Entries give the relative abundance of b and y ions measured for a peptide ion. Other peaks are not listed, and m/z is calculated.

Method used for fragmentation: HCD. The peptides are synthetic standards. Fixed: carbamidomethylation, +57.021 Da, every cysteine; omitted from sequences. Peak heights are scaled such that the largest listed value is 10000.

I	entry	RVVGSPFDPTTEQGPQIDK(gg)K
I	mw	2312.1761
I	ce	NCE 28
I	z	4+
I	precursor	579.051
147.113:1000 <y1>, 195.129:200 <y2++>, 250.153:300 <b5++>, 298.679:1400 <b6++>, 309.184:300 <y4++>,
355.245:500 <b3>, 389.251:1801 <y2>, 412.267:800 <b4>, 421.740:1500 <y6++>, 429.727:300 <b8++>,
450.251:700 <y7++>, 485.919:1200 <y12+++>, 499.299:9600 <b5>, 504.278:1899 <y3>, 514.280:400 <y8++>,
524.262:400 <y13+++>, 528.777:400 <b10++>, 573.285:700 <y14+++>, 578.801:7798 <y9++>, 579.301:7700 <b11++>,
617.362:1801 <y4>, 629.325:600 <y10++>, 679.849:900 <y11++>, 728.376:10000 <y12++>, 743.420:1801 <b7>,
745.420:600 <y5>, 785.889:2000 <y13++>, 842.473:1300 <y6>, 858.447:5601 <b8>, 899.495:2300 <y7>,
1027.553:500 <y8>, 1156.596:300 <y9>, 1157.595:200 <b11>, 1257.643:500 <y10>

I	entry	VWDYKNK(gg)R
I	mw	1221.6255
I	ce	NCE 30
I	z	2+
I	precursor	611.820
175.119:700 <y1>, 286.155:2800 <b2>, 330.201:200 <y4++>, 401.182:3401 <b3>, 411.733:2700 <y5++>,
417.257:400 <y2>, 469.246:3601 <y6++>, 531.300:3201 <y3>, 562.286:8301 <y7++>, 564.245:200 <b4>,
659.395:2900 <y4>, 822.458:4500 <y5>, 937.485:10000 <y6>, 1123.564:700 <y7>

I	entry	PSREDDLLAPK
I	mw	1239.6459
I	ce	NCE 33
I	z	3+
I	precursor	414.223
147.113:3999 <y1>, 185.092:500 <b2>, 235.622:200 <b4++>, 244.166:10000 <y2>, 293.135:1300 <b5++>,
315.203:2200 <y3>, 341.193:300 <b3>, 350.648:7300 <b6++>, 407.190:1400 <b7++>, 428.287:1000 <y4>,
463.733:200 <b8++>, 470.236:200 <b4>, 528.788:100 <y9++>, 541.371:200 <y5>, 572.304:1600 <y10++>,
585.263:700 <b5>, 656.398:200 <y6>, 700.290:6099 <b6>, 813.374:5098 <b7>, 926.458:1100 <b8>,
997.495:300 <b9>

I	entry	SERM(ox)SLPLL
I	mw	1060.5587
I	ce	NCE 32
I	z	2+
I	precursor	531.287
132.102:1500 <y1>, 245.186:1100 <y2>, 304.129:300 <b5++>, 342.239:3501 <y3>, 360.671:1000 <b6++>,
373.183:200 <b3>, 409.197:3000 <b7++>, 465.739:200 <b8++>, 520.218:200 <b4>, 607.250:1700 <b5>,
720.334:10000 <b6>, 817.387:200 <b7>, 930.471:2300 <b8>

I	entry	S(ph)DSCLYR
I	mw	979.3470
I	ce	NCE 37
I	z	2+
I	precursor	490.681
175.119:6602 <y1>, 283.033:200 <b2>, 338.182:10000 <y2>, 451.266:8799 <y3>, 611.297:4500 <y4>,
698.329:1801 <y5>, 813.356:300 <y6>